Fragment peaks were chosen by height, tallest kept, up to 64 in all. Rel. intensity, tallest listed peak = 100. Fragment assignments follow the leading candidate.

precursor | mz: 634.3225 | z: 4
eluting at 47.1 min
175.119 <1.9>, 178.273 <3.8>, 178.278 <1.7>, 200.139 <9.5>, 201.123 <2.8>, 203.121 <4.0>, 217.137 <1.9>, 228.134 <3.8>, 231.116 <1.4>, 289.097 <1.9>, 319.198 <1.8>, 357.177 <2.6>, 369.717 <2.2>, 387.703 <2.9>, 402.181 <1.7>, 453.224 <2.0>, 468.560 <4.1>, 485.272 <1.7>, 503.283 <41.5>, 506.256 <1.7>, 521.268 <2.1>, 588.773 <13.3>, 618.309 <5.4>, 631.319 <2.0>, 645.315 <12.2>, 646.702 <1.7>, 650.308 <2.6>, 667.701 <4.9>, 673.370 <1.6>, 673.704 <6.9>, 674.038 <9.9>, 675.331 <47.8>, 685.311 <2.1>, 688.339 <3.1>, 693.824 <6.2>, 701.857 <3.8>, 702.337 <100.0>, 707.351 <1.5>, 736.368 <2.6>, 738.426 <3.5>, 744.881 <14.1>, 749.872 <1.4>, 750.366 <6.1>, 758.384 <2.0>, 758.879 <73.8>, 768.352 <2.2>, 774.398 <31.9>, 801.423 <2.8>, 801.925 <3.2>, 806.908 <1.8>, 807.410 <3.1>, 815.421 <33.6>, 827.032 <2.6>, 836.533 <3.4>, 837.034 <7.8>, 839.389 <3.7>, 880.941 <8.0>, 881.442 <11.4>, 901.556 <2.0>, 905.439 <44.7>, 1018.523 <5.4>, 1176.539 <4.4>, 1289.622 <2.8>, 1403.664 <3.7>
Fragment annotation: 319.20 [y3], 503.28 [y5], 618.31 [y6], 675.33 [y7], 774.40 [y8], 387.70 [y8++], 905.44 [y9], 453.22 [y9++], 1018.52 [y10], 807.41 [y23+++], 228.13 [b2], 357.18 [b3], 1176.54 [b11], 588.77 [b11++], 1289.62 [b12], 645.32 [b12++], 1403.66 [b13], 702.34 [b13++], 468.56 [b13+++], 758.88 [b14++], 506.26 [b14+++], 815.42 [b15++], 880.94 [b16++], 201.12 [y2-NH3], 485.27 [y5-H2O], 693.82 [b13-NH3++], 749.87 [b14-H2O++], 750.37 [b14-NH3++], 806.91 [b15-NH3++], 200.14 [a2], 203.12 [int MV-CO], 231.12 [int MV], 881.44 [b16++ isotope]
First choice: NLEN(-17.03)GSHLRGDINILMVGDPSTAK - 0.65

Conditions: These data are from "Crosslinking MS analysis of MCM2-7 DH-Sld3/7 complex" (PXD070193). The sample is from Saccharomyces cerevisiae. Sample conditions: run type: fraction series; material: purified MCM2-7 double hexamer-Sld3/Sld7 protein complex; treatment: BS3 crosslinking; dose: 5 mM BS3; extract: tryptic peptides, size exclusion enriched crosslinked peptides; fraction: SEC fraction 8. The proteins underwent trypsin digestion. The instrument used was Orbitrap Fusion Lumos.